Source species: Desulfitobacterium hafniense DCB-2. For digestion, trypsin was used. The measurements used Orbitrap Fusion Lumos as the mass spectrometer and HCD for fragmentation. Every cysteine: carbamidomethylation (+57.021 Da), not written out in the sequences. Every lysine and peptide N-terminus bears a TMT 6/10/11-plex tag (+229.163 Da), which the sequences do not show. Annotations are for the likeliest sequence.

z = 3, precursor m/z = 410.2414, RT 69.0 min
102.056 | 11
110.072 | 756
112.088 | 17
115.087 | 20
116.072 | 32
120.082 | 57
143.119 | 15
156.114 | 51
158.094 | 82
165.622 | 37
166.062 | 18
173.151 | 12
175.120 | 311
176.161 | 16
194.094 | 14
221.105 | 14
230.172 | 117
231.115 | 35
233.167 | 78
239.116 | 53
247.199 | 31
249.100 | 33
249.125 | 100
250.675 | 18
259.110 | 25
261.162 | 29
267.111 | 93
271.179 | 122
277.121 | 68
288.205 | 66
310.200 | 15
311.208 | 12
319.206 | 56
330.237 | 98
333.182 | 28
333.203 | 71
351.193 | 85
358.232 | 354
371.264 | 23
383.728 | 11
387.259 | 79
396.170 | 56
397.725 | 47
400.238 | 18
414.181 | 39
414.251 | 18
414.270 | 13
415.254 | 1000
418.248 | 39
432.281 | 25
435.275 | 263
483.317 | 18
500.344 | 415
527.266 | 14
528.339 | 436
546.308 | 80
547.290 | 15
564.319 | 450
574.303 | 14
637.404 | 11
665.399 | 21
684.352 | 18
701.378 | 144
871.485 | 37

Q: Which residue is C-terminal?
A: That is arginine (R).

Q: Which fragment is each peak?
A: {"175.120": "y1", "288.205": "y2", "435.275": "y3", "564.319": "y4", "701.378": "y5", "351.193": "y5^2", "871.485": "y7", "358.232": "b1", "415.254": "b2", "528.339": "b3", "665.399": "b4", "333.203": "b4^2", "397.725": "b5^2", "158.094": "y1-NH3", "271.179": "y2-NH3", "418.248": "y3-NH3", "546.308": "y4-H2O", "547.290": "y4-NH3", "684.352": "y5-NH3", "330.237": "a1", "387.259": "a2", "500.344": "a3", "637.404": "a4", "233.167": "internal FL-CO", "239.116": "internal HE-CO", "249.100": "internal HE-H2O", "249.125": "internal EF-CO", "259.110": "internal EF-H2O", "261.162": "internal FL", "267.111": "internal HE", "277.121": "internal EF", "396.170": "internal HEF-H2O", "414.181": "internal HEF", "527.266": "internal IHEF", "102.056": "immonium E", "110.072": "immonium H", "112.088": "immonium R-NH3", "120.082": "immonium F", "230.172": "cleaved tag"}

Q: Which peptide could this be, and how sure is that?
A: QGIHEFLR
How sure: secure

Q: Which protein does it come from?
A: Endonuclease MutS2 (mutS2, B8G0M9), residues 756 to 763.

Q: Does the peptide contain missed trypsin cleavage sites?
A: No missed sites.

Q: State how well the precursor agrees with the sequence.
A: theoretical_mz=410.2382; error=+7.9 ppm.